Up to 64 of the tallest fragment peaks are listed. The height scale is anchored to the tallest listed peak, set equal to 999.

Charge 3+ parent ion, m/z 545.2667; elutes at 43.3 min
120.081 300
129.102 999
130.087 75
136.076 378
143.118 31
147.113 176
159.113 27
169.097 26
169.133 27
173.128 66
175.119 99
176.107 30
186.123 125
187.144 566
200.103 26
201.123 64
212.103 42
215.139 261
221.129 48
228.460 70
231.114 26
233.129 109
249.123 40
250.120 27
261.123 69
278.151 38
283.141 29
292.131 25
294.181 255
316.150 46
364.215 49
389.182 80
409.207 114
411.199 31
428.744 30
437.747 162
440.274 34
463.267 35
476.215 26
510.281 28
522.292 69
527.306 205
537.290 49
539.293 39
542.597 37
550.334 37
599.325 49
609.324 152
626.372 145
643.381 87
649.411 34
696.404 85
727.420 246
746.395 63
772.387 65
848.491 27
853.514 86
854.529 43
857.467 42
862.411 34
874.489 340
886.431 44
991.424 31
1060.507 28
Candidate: GKPYQSSNYSIDFK
Conf.: secure
Close rivals: none close
Formula: C74H108N18O24
Calculated monoisotopic mass: 1632.7784 Da
Error: -0.1 ppm
Share of listed intensity explained: 44%
Bonds covered: 8 of 13
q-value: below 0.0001
Protein match: Zinc finger protein 90 homolog (ZFP90, Q8TF47)
Residues: 419-432
Taxon: Homo sapiens
Order not fixed by the main ion series: G1-K2, P3-S7
Explained peaks:
120.081 300 Imm-F
129.102 999 y1-H2O
130.087 75 y1-NH3
136.076 378 Imm-Y
143.118 31 n/a
147.113 176 y1
159.113 27 n/a
169.097 26 b2-NH3
169.133 27 n/a
173.128 66 n/a
175.119 99 n/a
176.107 30 n/a
186.123 125 b2
187.144 566 n/a
200.103 26 n/a
201.123 64 n/a
212.103 42 n/a
215.139 261 n/a
221.129 48 n/a
228.460 70 n/a
231.114 26 n/a
233.129 109 n/a
249.123 40 n/a
250.120 27 n/a
261.123 69 n/a
278.151 38 n/a
283.141 29 n/a
292.131 25 n/a
294.181 255 y2
316.150 46 int SID
364.215 49 n/a
389.182 80 int PYQ
409.207 114 y3
411.199 31 n/a
428.744 30 n/a
437.747 162 n/a
440.274 34 n/a
463.267 35 n/a
476.215 26 int PYQS
510.281 28 n/a
522.292 69 y4
527.306 205 n/a
537.290 49 n/a
539.293 39 n/a
542.597 37 n/a
550.334 37 n/a
599.325 49 n/a
609.324 152 y5
626.372 145 n/a
643.381 87 n/a
649.411 34 n/a
696.404 85 n/a
727.420 246 n/a
746.395 63 n/a
772.387 65 y6
848.491 27 n/a
853.514 86 n/a
854.529 43 n/a
857.467 42 n/a
862.411 34 b8
874.489 340 n/a
886.431 44 y7
991.424 31 n/a
1060.507 28 n/a

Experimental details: Source organism: Homo sapiens. The enzyme used for digestion was trypsin. The peptide ions were fragmented by HCD; the mass spectrometer was Orbitrap Exploris 480.